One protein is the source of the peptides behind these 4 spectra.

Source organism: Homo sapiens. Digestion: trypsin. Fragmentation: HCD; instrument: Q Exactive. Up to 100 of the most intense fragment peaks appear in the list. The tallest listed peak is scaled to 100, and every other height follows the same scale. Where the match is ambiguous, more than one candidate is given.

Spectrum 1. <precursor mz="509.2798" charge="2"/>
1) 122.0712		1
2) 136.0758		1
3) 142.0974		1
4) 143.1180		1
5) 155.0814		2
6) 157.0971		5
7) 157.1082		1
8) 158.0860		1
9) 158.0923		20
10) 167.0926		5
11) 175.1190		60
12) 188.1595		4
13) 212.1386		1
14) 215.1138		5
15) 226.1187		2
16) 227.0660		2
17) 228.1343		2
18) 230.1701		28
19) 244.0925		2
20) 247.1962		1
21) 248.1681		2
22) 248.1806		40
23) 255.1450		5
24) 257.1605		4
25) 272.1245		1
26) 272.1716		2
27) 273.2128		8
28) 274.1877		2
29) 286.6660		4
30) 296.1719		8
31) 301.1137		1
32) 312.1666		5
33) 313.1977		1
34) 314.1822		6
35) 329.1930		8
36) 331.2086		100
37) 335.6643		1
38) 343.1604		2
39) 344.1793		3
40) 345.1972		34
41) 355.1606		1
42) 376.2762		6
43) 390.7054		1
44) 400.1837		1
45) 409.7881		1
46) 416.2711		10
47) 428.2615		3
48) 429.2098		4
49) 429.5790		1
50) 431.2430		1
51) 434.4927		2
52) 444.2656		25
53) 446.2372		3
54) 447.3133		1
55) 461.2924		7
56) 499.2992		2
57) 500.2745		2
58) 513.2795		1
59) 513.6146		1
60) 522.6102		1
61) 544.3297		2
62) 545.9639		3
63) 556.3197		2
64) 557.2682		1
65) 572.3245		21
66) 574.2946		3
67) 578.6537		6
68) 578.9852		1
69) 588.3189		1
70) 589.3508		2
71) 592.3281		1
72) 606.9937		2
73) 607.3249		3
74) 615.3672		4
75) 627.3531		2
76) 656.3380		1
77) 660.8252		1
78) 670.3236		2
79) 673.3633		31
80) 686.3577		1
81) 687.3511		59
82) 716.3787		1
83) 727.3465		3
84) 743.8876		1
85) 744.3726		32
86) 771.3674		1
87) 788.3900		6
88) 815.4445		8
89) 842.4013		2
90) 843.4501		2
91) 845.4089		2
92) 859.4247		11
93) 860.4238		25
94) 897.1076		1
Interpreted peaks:
y1	175.1190
y2	274.1877
y3	331.2086
y4	446.2372
y5	574.2946
y6	673.3633
b1	345.1972
b2	444.2656
b3	572.3245
b4	687.3511
b5	744.3726
y1-H2O	157.1082
y1-NH3	158.0923
y2-NH3	257.1605
y3-H2O	313.1977
y3-NH3	314.1822
y4-NH3	429.2098
y5-NH3	557.2682
y6-NH3	656.3380
b4-NH3	670.3236
b5-NH3	727.3465
a2	416.2711
a3	544.3297
a5	716.3787
parent-H2O 2+	500.2745
internal GV	157.0971
internal VQ	228.1343
internal QD	244.0925
internal DGV	272.1245
internal QDG	301.1137
internal VQD	343.1604
internal VQDG	400.1837
intact tag	230.1701
Peptide: (tmt)-DVQDGVR (prob. 99%)

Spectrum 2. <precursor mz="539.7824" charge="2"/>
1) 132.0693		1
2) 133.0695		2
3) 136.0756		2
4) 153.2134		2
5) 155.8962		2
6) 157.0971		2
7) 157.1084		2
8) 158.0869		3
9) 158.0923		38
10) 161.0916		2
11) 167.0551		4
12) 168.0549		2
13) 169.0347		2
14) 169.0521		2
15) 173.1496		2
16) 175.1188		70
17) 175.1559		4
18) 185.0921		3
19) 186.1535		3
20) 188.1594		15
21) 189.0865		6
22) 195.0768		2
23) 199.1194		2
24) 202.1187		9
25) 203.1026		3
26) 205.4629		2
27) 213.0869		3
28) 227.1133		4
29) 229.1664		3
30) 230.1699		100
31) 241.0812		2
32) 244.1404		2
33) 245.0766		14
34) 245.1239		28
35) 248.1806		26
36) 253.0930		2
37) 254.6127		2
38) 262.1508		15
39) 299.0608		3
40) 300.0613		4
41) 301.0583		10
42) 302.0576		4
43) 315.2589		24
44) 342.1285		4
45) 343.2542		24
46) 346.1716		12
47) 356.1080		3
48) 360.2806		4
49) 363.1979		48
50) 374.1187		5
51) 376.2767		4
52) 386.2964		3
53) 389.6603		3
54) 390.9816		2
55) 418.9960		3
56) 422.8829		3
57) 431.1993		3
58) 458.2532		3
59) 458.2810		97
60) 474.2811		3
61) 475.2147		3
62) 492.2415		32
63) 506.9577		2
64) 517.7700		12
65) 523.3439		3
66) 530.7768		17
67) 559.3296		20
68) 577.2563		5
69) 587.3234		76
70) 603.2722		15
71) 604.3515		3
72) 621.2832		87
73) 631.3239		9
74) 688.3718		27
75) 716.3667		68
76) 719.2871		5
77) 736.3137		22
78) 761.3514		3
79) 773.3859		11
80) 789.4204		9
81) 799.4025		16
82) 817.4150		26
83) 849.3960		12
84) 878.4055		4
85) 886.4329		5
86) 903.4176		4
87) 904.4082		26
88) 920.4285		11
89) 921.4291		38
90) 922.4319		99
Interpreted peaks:
y1	175.1188
y2	262.1508
y3	363.1979
y4	492.2415
y5	621.2832
y6	736.3137
b1	343.2542
b2	458.2810
b3	587.3234
b4	716.3667
b5	817.4150
y1-H2O	157.1084
y1-NH3	158.0923
y2-H2O	244.1404
y2-NH3	245.1239
y3-NH3	346.1716
y4-NH3	475.2147
y5-H2O	603.2722
y6-NH3	719.2871
b5-H2O	799.4025
b6-H2O	886.4329
a1	315.2589
a3	559.3296
a4	688.3718
a5	789.4204
parent-H2O 2+	530.7768
internal TS-CO	161.0916
internal TS	189.0865
internal DE	245.0766
internal DEE-H2O	356.1080
internal DEE	374.1187
intact tag	230.1699
Peptide: (tmt)-LDEETSR (prob. 99%)

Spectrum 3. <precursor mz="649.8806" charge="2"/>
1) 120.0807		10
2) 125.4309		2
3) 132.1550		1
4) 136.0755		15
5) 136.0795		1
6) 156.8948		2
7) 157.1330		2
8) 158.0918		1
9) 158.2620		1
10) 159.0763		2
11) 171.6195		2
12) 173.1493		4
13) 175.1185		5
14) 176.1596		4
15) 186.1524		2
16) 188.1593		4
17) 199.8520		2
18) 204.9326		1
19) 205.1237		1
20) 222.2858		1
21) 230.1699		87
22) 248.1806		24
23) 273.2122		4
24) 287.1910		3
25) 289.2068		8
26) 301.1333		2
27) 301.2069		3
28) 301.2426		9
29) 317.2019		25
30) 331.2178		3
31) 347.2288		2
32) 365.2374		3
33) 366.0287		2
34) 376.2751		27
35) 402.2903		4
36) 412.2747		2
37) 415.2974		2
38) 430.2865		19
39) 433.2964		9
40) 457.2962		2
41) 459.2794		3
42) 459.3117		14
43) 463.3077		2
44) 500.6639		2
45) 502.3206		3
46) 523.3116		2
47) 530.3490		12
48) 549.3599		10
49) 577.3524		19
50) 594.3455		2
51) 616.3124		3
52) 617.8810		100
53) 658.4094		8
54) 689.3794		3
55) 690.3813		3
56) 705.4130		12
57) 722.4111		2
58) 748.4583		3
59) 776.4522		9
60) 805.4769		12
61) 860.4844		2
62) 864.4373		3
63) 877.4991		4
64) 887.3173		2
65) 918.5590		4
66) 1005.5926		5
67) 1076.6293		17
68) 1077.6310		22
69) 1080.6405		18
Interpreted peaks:
y1	376.2751
y2	523.3116
y3	594.3455
y4	722.4111
b1	317.2019
b2	430.2865
b3	577.3524
b4	705.4130
b5	776.4522
y2-CH4SO	459.3117
y3-CH4SO	530.3490
y4-CH4SO	658.4094
y5-CH4SO	805.4769
y6-CH4SO	918.5590
b2-H2O	412.2747
a1	289.2068
a2	402.2903
a3	549.3599
a5	748.4583
parent-CH4SO 2+	617.8810
Imm-F	120.0807
intact tag	230.1699
Peptide: (tmt)-SLFQAM(ox)K(tmt) (prob. 99%)

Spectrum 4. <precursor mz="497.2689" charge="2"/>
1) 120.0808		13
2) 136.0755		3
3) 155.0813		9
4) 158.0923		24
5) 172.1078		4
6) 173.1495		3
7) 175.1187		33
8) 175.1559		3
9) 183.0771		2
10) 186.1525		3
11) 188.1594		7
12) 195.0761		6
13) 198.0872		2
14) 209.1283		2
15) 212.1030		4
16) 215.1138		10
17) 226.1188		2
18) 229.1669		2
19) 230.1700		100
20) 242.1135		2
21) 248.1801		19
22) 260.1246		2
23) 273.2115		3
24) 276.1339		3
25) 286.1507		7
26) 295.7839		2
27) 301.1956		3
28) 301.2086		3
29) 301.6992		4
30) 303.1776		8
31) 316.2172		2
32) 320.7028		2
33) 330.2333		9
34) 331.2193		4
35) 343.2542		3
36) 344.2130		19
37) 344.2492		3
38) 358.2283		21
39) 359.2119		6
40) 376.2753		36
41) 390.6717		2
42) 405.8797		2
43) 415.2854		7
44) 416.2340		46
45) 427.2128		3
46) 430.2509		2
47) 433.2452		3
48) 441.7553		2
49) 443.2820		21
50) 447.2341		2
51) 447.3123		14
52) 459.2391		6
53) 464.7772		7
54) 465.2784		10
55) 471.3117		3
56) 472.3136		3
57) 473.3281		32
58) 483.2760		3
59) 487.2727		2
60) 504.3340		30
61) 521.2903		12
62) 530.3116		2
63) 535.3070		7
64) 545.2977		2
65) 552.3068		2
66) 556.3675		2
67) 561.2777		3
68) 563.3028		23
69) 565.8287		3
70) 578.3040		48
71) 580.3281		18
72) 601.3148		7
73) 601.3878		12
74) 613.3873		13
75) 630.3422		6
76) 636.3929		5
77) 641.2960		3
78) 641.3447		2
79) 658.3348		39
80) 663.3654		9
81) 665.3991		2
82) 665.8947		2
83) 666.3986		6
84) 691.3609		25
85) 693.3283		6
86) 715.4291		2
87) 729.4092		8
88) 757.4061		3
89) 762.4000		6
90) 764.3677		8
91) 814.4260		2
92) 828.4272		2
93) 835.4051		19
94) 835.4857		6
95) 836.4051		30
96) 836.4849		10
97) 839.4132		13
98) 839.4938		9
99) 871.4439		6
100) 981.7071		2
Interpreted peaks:
y1	175.1187
y3	303.1776
y5	578.3040
y6	693.3283
b1	301.2086
b2	416.2340
b3	563.3028
b4	691.3609
b5	762.4000
y1-NH3	158.0923
y2-NH3	215.1138
y3-NH3	286.1507
y5-NH3	561.2777
b3-H2O	545.2977
a1	273.2115
a3	535.3070
a4	663.3654
Imm-F	120.0808
intact tag	230.1700
Peptide: (tmt)-ADFQAGR (prob. 98%)

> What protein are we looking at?
Plectin (PLEC, Q15149).